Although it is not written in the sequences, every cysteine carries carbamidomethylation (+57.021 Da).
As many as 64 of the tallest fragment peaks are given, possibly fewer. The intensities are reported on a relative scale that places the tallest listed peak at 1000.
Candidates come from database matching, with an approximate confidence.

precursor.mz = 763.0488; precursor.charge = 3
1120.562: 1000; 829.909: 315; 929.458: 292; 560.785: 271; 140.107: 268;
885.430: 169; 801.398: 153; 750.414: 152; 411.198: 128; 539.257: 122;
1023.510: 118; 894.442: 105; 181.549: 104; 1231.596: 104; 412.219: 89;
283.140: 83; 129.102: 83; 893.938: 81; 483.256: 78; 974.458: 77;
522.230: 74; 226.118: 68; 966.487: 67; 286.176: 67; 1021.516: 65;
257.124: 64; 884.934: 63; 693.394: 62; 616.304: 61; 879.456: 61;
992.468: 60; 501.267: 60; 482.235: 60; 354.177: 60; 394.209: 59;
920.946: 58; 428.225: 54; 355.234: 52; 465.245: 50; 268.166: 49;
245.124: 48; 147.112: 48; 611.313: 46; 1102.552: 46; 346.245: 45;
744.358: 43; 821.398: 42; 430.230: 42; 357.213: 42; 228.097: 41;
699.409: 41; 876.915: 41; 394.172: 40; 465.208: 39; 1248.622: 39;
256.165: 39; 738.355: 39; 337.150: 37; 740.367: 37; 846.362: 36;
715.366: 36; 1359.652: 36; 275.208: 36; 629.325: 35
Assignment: GSTK(+56.03)AQGPQQQPGSEGPSYAKK
Chance of being right: 90%
Modifications: propionylation on K4 | Calculated monoisotopic mass: 2286.1240 Da | Share of listed intensity explained: 78% | Cleavages seen: 15 of 21 | Protein match: Mitochondrial import inner membrane translocase subunit TIM50 (TIMM50, Q3ZCQ8) | Residues: 44-65 | Neutral mass: 2286.125 Da | Residues the ladder does not order: G1-T3, P8-Q10, P17-Y19
Identified fragments: 1120.562 y11+, 829.909 y16++, 929.458 y18++, 560.785 y11++, 885.430 y17-NH3++, 801.398 y15++, 750.414 y7+, 411.198 int(QGPQ), 1023.510 y10+, 894.442 y17++ iso1, 1231.596 y12-NH3+, 412.219 b4-H2O+, 283.140 int(QGP), 129.102 y1-H2O+, 893.938 y17++, 483.256 b5-H2O+, 226.118 int(PQ), 966.487 y9+, 286.176 int(TK(+56.03)), 1021.516 y19++, 257.124 int(QQ), 884.934 y17-H2O++, 693.394 y6+, 616.304 y12-NH3++, 879.456 y8+, 501.267 b5+, 482.235 int(PQQQ), 354.177 int(PQQ), 920.946 y18-NH3++, 268.166 int(TK(+56.03)-H2O), 147.112 y1+, 611.313 b6-H2O+, 1102.552 y11-H2O+, 346.245 y3+, 744.358 y14-NH3++, 821.398 y16-NH3++, 430.230 b4+, 357.213 int(TK(+56.03)A), 228.097 b3-H2O+, 1248.622 y12+, 256.165 int(K(+56.03)A), 1359.652 y13-NH3+, 275.208 y2+, 629.325 b6+

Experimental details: Species listed for the study: Escherichia coli and Homo sapiens. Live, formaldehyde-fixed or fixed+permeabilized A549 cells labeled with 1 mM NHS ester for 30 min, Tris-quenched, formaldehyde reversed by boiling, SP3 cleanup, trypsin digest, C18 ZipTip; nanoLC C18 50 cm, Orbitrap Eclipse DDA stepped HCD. Conditions of this sample: strain: A549; material: cells; treatment: no fixation; dose: 1 mM labeling reagent; time: 30 min labeling; medium: Ham's F-12K with 10% FBS. Protease: trypsin. How were the spectra acquired? On Orbitrap Eclipse, using HCD.